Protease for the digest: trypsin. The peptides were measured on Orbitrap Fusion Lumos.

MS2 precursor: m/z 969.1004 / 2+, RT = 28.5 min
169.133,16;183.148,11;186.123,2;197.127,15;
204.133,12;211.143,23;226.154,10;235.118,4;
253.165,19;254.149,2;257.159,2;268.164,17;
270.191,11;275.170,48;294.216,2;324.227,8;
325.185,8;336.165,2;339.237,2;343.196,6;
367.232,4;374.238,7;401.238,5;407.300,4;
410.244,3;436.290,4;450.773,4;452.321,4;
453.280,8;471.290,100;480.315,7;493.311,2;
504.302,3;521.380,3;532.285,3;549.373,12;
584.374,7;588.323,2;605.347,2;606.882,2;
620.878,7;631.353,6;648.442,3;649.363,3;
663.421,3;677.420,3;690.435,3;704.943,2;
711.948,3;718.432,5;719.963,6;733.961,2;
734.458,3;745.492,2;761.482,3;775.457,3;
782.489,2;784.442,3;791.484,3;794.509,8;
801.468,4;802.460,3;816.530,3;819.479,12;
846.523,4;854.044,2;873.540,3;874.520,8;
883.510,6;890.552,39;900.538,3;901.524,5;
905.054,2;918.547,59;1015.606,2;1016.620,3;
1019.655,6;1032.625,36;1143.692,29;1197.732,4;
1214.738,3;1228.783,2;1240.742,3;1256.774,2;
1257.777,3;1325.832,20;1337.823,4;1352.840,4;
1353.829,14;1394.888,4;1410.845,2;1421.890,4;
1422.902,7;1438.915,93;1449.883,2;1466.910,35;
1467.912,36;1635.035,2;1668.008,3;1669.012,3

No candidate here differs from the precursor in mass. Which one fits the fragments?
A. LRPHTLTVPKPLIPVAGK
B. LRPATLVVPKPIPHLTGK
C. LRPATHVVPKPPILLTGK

Selected: A, LRPHTLTVPKPLIPVAGK. Counting the matched b and y ions gives 23 for A, 3 for B and 5 for C.

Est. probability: 0.99
Peaks accounted for: {"169.133": "int VP-CO", "183.148": "int PL-CO", "186.123": "y2-H2O", "197.127": "int VP", "204.133": "y2", "211.143": "int PL", "226.154": "int PK", "235.118": "int PH", "253.165": "b2-NH3", "257.159": "y3-H2O", "268.164": "int PVA", "270.191": "b2", "275.170": "y3", "324.227": "int PLI", "325.185": "int PVAG", "336.165": "int PHT", "339.237": "int KPL", "374.238": "y4", "436.290": "int PKPL", "452.321": "int KPLI", "471.290": "y5", "504.302": "b4", "549.373": "int PKPLI", "584.374": "y6", "588.323": "b5-NH3", "605.347": "b5", "620.878": "b11++", "649.363": "int PHTLTV", "677.420": "b12++", "690.435": "a6", "718.432": "b6", "733.961": "b13++", "734.458": "b13++ isotope", "782.489": "b14++", "791.484": "a7", "794.509": "y8", "801.468": "b7-H2O", "802.460": "b7-NH3", "819.479": "b7", "890.552": "a8", "900.538": "b8-H2O", "901.524": "b8-NH3", "918.547": "b8", "1015.606": "b9", "1019.655": "y10", "1143.692": "b10", "1240.742": "b11", "1325.832": "a12", "1353.829": "b12", "1438.915": "a13", "1449.883": "b13-NH3", "1466.910": "b13", "1467.912": "b13 isotope", "1668.008": "y16", "1669.012": "y16 isotope"}